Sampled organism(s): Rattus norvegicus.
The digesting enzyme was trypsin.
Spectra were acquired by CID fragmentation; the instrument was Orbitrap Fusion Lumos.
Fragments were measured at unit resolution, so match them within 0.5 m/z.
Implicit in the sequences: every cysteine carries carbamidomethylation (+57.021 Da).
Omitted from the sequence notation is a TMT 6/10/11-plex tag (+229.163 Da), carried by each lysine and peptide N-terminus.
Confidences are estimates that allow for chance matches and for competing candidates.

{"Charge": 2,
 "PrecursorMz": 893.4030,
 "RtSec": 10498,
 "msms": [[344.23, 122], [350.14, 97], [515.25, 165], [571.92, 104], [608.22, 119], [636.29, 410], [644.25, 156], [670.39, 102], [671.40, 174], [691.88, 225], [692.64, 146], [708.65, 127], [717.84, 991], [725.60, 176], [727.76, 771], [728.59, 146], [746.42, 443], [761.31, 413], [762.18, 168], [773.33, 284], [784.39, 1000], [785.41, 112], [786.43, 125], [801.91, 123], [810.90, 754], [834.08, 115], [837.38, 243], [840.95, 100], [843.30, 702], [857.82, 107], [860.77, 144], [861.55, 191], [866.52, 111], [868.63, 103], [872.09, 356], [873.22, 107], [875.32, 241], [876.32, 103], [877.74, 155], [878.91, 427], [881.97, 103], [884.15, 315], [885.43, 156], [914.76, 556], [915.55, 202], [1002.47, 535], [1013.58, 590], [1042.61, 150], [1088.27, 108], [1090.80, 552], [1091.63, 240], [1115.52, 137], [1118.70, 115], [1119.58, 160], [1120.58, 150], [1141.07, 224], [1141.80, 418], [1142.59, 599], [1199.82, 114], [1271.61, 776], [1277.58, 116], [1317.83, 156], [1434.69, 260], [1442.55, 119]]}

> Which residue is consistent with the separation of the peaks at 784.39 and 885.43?
Observed 101.04, residue mass 101.05, matched to threonine (T).

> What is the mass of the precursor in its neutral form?
(m/z − 1.00728) × 2 = 1784.791 Da.

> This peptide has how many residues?
A total of 13 residues.

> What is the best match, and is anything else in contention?
NPDDITQEEYGEF
Estimated confidence: 0.99
Not ruled out: nothing close

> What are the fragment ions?
515.25,y4
644.25,y5
773.33,y6
1002.47,y8
1115.52,y9
1442.55,y12
344.23,b1
671.40,b4
784.39,b5
885.43,b6
1013.58,b7
1142.59,b8
1271.61,b9
1434.69,b10
884.15,p-H2O++
785.41,b5 iso1

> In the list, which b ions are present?
b1, b4, b5, b6, b7, b8, b9 and b10.

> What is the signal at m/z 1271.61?
That peak, m/z 1271.61, is b9: the first 9 residues (NPDDITQEE), charge 1+.

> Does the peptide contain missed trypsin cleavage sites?
None present.